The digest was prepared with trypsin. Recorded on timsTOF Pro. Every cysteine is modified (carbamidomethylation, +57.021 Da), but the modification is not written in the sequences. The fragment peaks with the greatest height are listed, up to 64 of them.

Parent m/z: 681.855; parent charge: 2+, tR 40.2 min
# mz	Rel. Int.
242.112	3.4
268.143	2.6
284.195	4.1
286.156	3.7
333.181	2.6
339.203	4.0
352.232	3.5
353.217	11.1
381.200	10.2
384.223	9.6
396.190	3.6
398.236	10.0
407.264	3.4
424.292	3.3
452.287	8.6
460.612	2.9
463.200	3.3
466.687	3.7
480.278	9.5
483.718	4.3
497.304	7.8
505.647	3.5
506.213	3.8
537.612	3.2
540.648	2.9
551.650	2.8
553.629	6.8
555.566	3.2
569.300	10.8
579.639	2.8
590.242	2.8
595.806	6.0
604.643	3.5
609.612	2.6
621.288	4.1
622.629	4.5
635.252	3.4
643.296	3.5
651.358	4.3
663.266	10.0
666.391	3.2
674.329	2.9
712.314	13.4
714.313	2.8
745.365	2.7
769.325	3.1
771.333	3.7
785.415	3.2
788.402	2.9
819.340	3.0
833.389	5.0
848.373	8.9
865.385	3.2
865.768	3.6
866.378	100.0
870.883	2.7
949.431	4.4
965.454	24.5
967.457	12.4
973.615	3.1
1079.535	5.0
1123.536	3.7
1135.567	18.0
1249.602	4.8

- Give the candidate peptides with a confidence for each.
  LNGLVPGSEYEGK
How sure: 90%

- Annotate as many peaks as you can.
  y8 866.378
y9 965.454
y11 1135.567
y6 712.314
b4 398.236
int(NGLV) 384.223
b5-17 480.278
y8-18 848.373
b5 497.304
y12 1249.602
int(PGS) 242.112
y7 769.325
y3 333.181

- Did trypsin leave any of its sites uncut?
  Zero missed sites.

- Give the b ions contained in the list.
  b4 and b5.